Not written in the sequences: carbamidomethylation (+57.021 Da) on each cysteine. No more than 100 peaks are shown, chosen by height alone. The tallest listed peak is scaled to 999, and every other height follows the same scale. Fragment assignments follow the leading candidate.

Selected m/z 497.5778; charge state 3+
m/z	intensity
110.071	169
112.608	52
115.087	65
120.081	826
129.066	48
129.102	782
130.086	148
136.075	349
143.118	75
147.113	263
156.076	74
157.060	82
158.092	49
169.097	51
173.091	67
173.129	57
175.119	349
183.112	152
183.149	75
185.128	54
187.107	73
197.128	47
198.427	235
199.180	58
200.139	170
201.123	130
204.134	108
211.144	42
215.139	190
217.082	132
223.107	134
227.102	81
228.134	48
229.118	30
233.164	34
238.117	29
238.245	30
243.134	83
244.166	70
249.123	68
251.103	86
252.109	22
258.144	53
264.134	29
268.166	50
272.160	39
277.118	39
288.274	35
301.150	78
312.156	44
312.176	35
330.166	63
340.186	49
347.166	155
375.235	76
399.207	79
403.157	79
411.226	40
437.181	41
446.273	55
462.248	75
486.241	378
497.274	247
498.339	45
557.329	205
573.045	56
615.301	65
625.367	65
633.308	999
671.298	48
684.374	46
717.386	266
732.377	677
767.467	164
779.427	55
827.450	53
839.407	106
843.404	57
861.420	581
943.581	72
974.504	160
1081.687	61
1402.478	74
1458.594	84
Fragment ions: {"633.31": "y5", "120.08": "imm(F)", "732.38": "y6", "861.42": "y7", "486.24": "y4", "175.12": "y1", "215.14": "int EI-CO", "110.07": "imm(H)", "974.50": "y8", "217.08": "int SE", "201.12": "int EV-CO", "243.13": "int EI", "399.21": "y3", "301.15": "b3", "187.11": "int SV", "615.30": "y5-H2O", "330.17": "int SEI", "843.40": "y7-H2O", "169.10": "int SV-H2O", "158.09": "y1-NH3", "312.16": "int SEI-H2O", "312.18": "y2", "229.12": "int EV"}
Ranking:
#1 NSVSEIEVFSSHR: near certain, 99%
Mods: none
Elemental formula: C63H99N19O23
Explained intensity: 47%
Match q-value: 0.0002
Observed mass: 1489.712 Da
Order not fixed by the main ion series: N1-V3, S4-E5

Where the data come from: Species sampled: Schistosoma mansoni. Dissected worm fragments were sonicated, denatured with RapiGest, reduced, alkylated and trypsin-digested; 700 ng of peptides per run were separated over a 90 min gradient on a Q Exactive HF in positive mode with Top16 DDA. The sample: material: esophageal fragment of adult worm; time: adult, 45 days after mouse infection. Digestion: trypsin. Data acquired on Q Exactive HF.